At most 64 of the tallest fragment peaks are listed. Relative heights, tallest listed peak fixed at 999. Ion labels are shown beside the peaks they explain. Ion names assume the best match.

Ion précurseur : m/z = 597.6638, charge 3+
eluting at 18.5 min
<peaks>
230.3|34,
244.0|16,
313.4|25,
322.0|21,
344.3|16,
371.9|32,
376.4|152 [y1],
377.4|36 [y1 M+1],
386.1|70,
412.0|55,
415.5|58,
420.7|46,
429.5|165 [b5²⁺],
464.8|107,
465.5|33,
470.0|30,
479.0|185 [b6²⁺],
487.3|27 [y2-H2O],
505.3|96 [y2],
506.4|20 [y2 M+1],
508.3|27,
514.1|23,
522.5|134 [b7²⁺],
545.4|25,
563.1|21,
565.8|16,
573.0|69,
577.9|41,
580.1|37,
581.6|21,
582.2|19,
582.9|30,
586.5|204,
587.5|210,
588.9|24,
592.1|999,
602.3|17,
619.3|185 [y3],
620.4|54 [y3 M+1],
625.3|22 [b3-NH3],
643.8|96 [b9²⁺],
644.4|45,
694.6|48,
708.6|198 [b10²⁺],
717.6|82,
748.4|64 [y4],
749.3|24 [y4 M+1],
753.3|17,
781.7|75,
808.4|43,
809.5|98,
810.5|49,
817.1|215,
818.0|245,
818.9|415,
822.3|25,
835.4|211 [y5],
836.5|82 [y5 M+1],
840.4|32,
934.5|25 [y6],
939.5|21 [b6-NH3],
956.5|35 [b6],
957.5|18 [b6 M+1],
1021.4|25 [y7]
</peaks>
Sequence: [+229.1629]-RQQQSVSENEK[+229.1629], 99%
Modifications: a TMT 6/10/11-plex tag on the N-terminus and a TMT 6/10/11-plex tag on K11
Molecular formula: C68[13C]8H129N21[15N]2O26
Monoisotopic mass: 1789.9688 Da
Mass error: +0.4 ppm
Matched intensity: 34%
Bonds covered: 7 of 10
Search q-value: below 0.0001
Source protein: Apoptosis-stimulating of p53 protein 1 (Ppp1r13b, Q62415)
Residues: 165-175
Protein's organism: Mus musculus
Precursor neutral mass: 1789.970 Da
Order not fixed by the main ion series: R1-Q4

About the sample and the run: The sample is from Mus musculus. The protease here was trypsin. Fragmentation was done with CID. MS2 resolution: low (0.5 m/z tolerance).